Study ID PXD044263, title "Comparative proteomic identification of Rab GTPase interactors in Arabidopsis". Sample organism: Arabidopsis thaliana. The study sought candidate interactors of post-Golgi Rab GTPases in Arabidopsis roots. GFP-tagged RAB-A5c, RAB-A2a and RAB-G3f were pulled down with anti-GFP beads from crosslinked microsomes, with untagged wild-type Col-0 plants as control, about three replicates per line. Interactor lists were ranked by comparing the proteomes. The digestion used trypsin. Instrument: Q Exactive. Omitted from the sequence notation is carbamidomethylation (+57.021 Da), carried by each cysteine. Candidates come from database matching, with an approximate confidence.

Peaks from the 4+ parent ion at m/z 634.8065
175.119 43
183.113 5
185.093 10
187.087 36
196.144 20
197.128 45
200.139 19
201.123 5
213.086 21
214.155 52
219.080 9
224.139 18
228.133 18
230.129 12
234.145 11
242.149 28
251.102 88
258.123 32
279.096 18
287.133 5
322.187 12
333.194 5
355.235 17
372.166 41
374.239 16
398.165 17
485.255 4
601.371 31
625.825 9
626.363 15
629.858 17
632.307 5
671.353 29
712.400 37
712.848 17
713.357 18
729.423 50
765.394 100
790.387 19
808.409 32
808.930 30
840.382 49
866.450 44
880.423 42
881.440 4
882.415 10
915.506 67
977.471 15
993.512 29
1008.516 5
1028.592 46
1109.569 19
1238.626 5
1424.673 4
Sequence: AWNLPDGQMVWETSLHTAQHSK - 0.99
Elemental formula: C112H166N32O34S
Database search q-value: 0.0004
Measured neutral mass: 2535.197 Da
Identified fragments: a2 at 230.129; y2 at 234.145; b2 at 258.123; b3 at 372.166; b4 at 485.255; y6 at 671.353; y12²⁺ at 712.848; y7-H2O at 790.387; y7 at 808.409; b8 at 882.415; y9 at 1008.516; y10 at 1109.569; y11 at 1238.626; y12 at 1424.673
Another precursor seems to contribute: QLLWQNLNIK (2+), giving b2 at 242.149; b3 at 355.235; y3 at 374.239; y5 at 601.371; y6 at 729.423; y7 at 915.506; y8 at 1028.592